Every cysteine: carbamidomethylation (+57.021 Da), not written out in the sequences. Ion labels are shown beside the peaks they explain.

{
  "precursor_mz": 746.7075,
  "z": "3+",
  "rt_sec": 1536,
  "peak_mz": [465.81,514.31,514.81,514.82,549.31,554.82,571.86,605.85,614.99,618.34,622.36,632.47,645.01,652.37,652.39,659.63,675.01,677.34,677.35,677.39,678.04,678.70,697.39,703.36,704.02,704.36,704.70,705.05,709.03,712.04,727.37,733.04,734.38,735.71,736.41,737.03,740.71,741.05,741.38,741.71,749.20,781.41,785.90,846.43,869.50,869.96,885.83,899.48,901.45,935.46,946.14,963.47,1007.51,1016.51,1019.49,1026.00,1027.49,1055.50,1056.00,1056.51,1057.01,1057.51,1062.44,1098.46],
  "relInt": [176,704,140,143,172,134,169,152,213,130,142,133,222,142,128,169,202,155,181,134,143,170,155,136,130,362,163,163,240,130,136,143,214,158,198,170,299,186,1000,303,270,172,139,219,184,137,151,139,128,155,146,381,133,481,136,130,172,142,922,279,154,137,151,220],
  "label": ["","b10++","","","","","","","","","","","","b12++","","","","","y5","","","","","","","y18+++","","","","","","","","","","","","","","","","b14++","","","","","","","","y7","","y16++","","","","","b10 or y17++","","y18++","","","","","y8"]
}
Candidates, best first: {"KGQGKSRLGDLYEEEMREL": "90%"}
Modified residues: none; Calculated monoisotopic mass: 2237.1110 Da; Cleavages seen: 6 of 18; Species: Homo sapiens; Precursor neutral mass: 2237.101 Da

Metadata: Organism of origin: Homo sapiens. Recorded for this sample: material: neural retina; clinical group: healthy (no visual impairment). Peptides were generated by digestion with chymotrypsin. Mass spectrometer used: timsTOF Pro 2. Low-resolution MS/MS; allow 0.5 m/z on fragment masses.